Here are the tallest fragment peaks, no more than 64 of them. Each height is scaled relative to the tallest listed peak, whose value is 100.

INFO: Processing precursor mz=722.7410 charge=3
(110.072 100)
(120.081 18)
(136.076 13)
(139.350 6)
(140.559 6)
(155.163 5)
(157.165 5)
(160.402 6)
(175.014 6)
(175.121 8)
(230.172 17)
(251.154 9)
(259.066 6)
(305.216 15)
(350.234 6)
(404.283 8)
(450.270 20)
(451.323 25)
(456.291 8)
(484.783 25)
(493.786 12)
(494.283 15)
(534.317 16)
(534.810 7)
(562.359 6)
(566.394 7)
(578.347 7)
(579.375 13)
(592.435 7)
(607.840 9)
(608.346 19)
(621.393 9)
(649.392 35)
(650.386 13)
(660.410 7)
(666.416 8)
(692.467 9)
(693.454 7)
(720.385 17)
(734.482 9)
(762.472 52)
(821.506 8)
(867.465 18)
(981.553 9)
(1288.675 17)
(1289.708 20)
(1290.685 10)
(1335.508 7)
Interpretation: (tmtpro)-VSSALHSVEMELQK(tmtpro) [99%]
PTMs: a TMTpro tag on the N-terminus and a TMTpro tag on K14 | Formula: C82[13C]14H162N20[15N]4O29S | Theoretical neutral mass: 2165.2011 Da | Precursor error: +0.0 ppm | Species: Mus musculus | Residues the ladder does not order: V8-E9
Explained peaks:
110.072: imm. H
762.472: b5
649.392: b4
451.323: y1
484.783: b7-H2O++
450.270: b6++
534.317: b8-H2O++
305.216: intact tag
579.375: y2
493.786: b7++
692.467: y3
607.840: b9++
734.482: a5
621.393: a4
251.154: int LH
821.506: y4
404.283: b1
578.347: b3
562.359: y2-NH3

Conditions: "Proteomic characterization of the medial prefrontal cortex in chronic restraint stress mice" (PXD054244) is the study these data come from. The sample originates from Mus musculus. The proteins were cleaved with trypsin. Acquired on Orbitrap Fusion Lumos.